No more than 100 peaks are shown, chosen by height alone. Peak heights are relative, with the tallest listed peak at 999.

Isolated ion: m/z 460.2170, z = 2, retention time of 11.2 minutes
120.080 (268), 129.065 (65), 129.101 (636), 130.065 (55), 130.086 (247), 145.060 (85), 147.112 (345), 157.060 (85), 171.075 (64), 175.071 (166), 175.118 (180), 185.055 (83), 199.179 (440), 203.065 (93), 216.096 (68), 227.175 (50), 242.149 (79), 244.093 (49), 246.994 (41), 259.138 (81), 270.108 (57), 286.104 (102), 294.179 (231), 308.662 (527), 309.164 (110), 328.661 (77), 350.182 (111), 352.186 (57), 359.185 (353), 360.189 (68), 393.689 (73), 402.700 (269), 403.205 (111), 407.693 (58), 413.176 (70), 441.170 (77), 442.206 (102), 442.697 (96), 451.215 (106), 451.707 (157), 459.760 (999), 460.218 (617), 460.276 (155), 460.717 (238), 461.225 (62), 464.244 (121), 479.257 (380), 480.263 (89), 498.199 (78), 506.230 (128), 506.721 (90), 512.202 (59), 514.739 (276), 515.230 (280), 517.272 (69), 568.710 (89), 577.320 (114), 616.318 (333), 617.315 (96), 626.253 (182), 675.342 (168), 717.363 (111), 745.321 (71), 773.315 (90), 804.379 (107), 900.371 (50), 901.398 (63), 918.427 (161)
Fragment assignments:
mz,ion
120.08,Imm-F
129.10,y1-H2O
130.09,y1-NH3
147.11,y1
175.07,a2
185.06,b2-H2O
203.07,b2
286.10,b3-H2O
294.18,y2
308.66,y5^2+
309.16,y5^2+ isotope
350.18,y6-H2O^2+
359.19,y6^2+
402.70,y7^2+
403.21,y7^2+ isotope
413.18,a4
441.17,b4
451.22,prec-H2O^2+
451.71,prec-NH3^2+
479.26,y4
480.26,y4 isotope
616.32,y5
626.25,b6
717.36,y6
745.32,a7
773.32,b7
Putative peptide: DSTHGQFK
Certainty: 99%
Also possible: none in contention
Elemental formula: C39H58N12O14 | Calculated monoisotopic mass: 918.4195 Da | Error: -0.1 ppm | Intensity explained: 47% | Backbone bonds with an ion: 6 of 7 | Peptide ends: one end was not made by the enzyme | Order not fixed by the main ion series: G5-Q6

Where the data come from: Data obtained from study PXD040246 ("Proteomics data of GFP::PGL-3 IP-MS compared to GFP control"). Source species: Caenorhabditis elegans. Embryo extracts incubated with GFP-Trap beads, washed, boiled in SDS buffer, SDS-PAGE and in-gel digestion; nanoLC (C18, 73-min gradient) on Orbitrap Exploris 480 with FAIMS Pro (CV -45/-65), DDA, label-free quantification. Experimental condition: material: embryos; treatment: heat stress (26 °C); extract: GFP-Trap immunoprecipitation. Protease for the digest: trypsin. Fragmentation by HCD; spectra measured on Orbitrap Exploris 480.